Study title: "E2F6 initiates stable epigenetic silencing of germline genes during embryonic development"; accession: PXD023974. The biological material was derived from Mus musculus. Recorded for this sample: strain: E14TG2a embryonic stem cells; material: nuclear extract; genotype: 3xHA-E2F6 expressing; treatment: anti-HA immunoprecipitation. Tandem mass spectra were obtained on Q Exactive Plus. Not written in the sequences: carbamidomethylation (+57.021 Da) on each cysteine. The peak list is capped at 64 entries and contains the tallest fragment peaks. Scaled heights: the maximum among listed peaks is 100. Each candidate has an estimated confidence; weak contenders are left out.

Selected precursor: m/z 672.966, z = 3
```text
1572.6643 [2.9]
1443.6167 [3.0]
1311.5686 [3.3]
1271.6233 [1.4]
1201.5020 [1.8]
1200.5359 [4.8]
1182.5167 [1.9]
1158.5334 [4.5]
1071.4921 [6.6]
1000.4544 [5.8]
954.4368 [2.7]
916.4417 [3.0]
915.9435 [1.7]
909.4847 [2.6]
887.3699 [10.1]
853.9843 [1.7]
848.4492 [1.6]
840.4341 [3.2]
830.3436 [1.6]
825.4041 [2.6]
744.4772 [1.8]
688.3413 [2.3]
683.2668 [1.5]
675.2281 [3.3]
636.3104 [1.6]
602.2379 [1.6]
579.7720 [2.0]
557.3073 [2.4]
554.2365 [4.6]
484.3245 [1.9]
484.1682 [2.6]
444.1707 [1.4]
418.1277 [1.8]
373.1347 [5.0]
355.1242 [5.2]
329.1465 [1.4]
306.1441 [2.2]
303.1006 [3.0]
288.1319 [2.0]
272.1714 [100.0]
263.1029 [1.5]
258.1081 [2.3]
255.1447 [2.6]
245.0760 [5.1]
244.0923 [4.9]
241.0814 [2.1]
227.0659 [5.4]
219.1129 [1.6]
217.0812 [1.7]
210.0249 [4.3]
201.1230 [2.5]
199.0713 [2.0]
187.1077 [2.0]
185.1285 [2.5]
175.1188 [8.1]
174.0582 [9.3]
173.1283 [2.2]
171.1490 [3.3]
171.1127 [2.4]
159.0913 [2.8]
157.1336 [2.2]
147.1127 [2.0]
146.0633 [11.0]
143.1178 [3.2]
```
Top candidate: [+42.0106]-MEDQEALGFEHMGLDPR (confidence 99%)
PTMs: acetylation on the N-terminus
Molecular formula: C85H129N23O30S2
Calculated mass: 2015.8717 Da
Intensity explained: 67%
Protein: Probable ATP-dependent RNA helicase DDX56 (Ddx56, Q9D0R4)
Protein's organism: Mus musculus
Observed mass: 2015.876 Da
Residues the ladder does not order: Q4-E5, G8-F9, G13-D15
Peak labels:
```text
1572.6643 [2.9] = n/a
1443.6167 [3.0] = n/a
1311.5686 [3.3] = n/a
1271.6233 [1.4] = y11+
1201.5020 [1.8] = n/a
1200.5359 [4.8] = n/a
1182.5167 [1.9] = n/a
1158.5334 [4.5] = y10+
1071.4921 [6.6] = n/a
1000.4544 [5.8] = n/a
954.4368 [2.7] = y8+
916.4417 [3.0] = n/a
915.9435 [1.7] = n/a
909.4847 [2.6] = n/a
887.3699 [10.1] = n/a
853.9843 [1.7] = n/a
848.4492 [1.6] = n/a
840.4341 [3.2] = n/a
830.3436 [1.6] = n/a
825.4041 [2.6] = y7+
744.4772 [1.8] = n/a
688.3413 [2.3] = y6+
683.2668 [1.5] = n/a
675.2281 [3.3] = b5+
636.3104 [1.6] = y11++
602.2379 [1.6] = n/a
579.7720 [2.0] = y10++
557.3073 [2.4] = y5+
554.2365 [4.6] = n/a
484.3245 [1.9] = n/a
484.1682 [2.6] = n/a
444.1707 [1.4] = internal DQEA
418.1277 [1.8] = b3+
373.1347 [5.0] = internal EDQ
355.1242 [5.2] = internal EDQ-H2O
329.1465 [1.4] = internal QEA
306.1441 [2.2] = n/a
303.1006 [3.0] = b2+
288.1319 [2.0] = n/a
272.1714 [100.0] = y2+
263.1029 [1.5] = n/a
258.1081 [2.3] = internal QE
255.1447 [2.6] = y2-NH3+
245.0760 [5.1] = internal ED
244.0923 [4.9] = internal DQ
241.0814 [2.1] = n/a
227.0659 [5.4] = internal ED-H2O
219.1129 [1.6] = n/a
217.0812 [1.7] = internal ED-CO
210.0249 [4.3] = n/a
201.1230 [2.5] = n/a
199.0713 [2.0] = n/a
187.1077 [2.0] = n/a
185.1285 [2.5] = internal AL
175.1188 [8.1] = y1+
174.0582 [9.3] = b1+
173.1283 [2.2] = n/a
171.1490 [3.3] = n/a
171.1127 [2.4] = internal LG
159.0913 [2.8] = n/a
157.1336 [2.2] = internal AL-CO
147.1127 [2.0] = n/a
146.0633 [11.0] = a1+
143.1178 [3.2] = internal LG-CO
```